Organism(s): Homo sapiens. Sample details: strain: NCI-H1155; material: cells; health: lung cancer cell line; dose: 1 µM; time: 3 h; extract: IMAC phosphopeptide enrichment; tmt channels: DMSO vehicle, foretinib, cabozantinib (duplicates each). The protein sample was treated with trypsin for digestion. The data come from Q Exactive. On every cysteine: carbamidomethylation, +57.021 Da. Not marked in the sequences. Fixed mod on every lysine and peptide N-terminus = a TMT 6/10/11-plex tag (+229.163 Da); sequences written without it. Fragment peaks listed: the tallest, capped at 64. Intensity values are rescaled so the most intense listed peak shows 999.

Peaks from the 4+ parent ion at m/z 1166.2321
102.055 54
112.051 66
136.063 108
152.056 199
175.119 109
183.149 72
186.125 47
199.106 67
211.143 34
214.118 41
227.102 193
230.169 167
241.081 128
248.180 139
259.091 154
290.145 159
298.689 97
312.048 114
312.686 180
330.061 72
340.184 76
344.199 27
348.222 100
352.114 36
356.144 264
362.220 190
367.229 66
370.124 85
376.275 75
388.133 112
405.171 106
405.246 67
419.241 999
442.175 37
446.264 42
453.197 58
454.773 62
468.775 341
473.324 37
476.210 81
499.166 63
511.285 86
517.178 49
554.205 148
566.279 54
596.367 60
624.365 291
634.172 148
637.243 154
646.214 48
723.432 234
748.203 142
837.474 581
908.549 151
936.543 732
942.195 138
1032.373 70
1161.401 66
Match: HSGLVNVPEEPIEEEEEEEEEEEEEEEEDQDM(ox)DADDR
Confidence: high
Chemical formula: C184[13C]4H282N45[15N]O90S
Calculated mass: 4660.8729 Da
Share of listed intensity explained: 73%
Bonds covered: 10 of 36
From protein: Nuclear cap-binding protein subunit 3 (NCBP3, Q53F19)
Organism: Homo sapiens
Order not shown by the fragments: S2-G3, P8-D33
Peak assignments: 175.12 y(1)+, 290.15 y(2)+, 405.17 y(3)+, 476.21 y(4)+, 367.23 b(1)+, 511.29 b(3)+, 624.37 b(4)+, 312.69 b(4)++, 723.43 b(5)+, 362.22 b(5)++, 837.47 b(6)+, 419.24 b(6)++, 936.54 b(7)+, 468.78 b(7)++, 596.37 a(4)+, 908.55 a(7)+, 183.15 int PI-CO, 186.13 int VN-CO, 199.11 int PE-CO, 211.14 int PI, 214.12 int VN, 227.10 int PE, 241.08 int EE-H2O, 259.09 int EE, 340.18 int EPI, 356.14 int PEE, 370.12 int EEE-H2O, 388.13 int EEE, 453.20 int PEEP, 517.18 int EEEE, 566.28 int PEEPI, 102.06 imm E, 230.17 whole tag